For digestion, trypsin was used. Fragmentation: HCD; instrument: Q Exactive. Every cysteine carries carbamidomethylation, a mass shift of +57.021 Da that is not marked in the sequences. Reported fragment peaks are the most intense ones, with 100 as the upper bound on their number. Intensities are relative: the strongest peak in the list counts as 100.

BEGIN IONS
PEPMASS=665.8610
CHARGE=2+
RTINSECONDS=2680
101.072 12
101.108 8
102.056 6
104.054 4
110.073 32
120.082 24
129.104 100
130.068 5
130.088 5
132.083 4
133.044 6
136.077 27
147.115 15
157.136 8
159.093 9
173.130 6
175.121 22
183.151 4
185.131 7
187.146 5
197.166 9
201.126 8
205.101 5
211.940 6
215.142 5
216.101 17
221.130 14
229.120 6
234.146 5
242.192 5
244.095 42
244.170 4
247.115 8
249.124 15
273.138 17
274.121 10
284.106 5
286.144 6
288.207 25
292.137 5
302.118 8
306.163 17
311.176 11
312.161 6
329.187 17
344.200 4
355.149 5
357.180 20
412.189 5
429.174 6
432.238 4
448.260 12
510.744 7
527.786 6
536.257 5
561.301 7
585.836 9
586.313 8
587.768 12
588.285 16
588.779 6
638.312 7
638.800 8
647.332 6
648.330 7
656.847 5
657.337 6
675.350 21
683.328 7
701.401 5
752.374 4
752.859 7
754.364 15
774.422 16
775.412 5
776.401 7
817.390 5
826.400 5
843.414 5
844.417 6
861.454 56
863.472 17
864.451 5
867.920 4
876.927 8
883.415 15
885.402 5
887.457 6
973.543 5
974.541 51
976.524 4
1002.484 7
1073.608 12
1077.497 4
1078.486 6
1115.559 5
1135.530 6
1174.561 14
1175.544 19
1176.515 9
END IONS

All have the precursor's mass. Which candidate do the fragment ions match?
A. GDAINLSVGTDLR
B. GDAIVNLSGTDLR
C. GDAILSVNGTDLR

GDAILSVNGTDLR, choice C. Matched b and y ions stand at 6 for A, 7 for B and 9 for C.

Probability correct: 99%
Peak identities: 175.121 (y1) | 288.207 (y2) | 561.301 (y5) | 675.350 (y6) | 774.422 (y7) | 861.454 (y8) | 974.541 (y9) | 244.095 (b3) | 357.180 (b4) | 844.417 (y8-17) | 216.101 (a3) | 329.187 (a4) | 656.847 (precursor-18^2)